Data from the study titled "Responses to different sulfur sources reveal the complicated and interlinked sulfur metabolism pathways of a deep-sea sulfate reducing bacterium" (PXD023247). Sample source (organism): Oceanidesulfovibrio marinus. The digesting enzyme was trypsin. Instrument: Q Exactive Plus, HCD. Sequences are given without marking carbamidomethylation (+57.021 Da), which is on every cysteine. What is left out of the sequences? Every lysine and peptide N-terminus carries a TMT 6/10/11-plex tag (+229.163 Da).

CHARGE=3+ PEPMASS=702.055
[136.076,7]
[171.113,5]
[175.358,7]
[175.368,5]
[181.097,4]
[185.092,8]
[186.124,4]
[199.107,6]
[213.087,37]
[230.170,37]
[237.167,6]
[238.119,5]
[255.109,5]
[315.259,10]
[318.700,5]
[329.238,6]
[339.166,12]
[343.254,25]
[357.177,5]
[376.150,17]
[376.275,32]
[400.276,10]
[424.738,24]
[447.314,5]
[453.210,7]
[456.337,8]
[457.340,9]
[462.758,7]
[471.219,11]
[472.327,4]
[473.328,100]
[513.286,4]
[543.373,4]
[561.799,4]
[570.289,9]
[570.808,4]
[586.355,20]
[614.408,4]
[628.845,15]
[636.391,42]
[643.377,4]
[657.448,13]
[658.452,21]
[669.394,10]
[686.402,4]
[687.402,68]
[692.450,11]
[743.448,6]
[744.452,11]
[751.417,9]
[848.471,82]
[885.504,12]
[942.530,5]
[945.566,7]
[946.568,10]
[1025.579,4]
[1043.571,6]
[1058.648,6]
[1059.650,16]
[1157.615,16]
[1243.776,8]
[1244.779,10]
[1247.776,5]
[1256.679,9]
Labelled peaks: 376.275 y1 +K; 473.328 y2 +P; 237.167 y2^2; 636.391 y3 +Y; 318.700 y3^2; 751.417 y4 +D; 848.471 y5 +P; 424.738 y5^2; 329.238 b1 +V; 400.276 b2 +A; 586.355 b3 +W; 687.402 b4 +T; 885.504 b6 +PT; 942.530 b7 +G; 1043.571 b8 +T; 1157.615 b9 +N; 1256.679 b10 +V; 669.394 b4-18; 171.113 int(TP-28); 181.097 int(TP-18); 185.092 int(PD-28); 199.107 int(TP); 213.087 int(PD); 357.177 int(TPTG); 376.150 int(PDY); 471.219 int(PTGTN); 570.289 int(PTGTNV); 136.076 immonium Y; 230.170 cleaved tag
Likeliest peptide: VAWTPTGTNVPDYPK 0.99
Formula: C92[13C]8H152N20[15N]2O27 | Bond coverage: 13 of 14 | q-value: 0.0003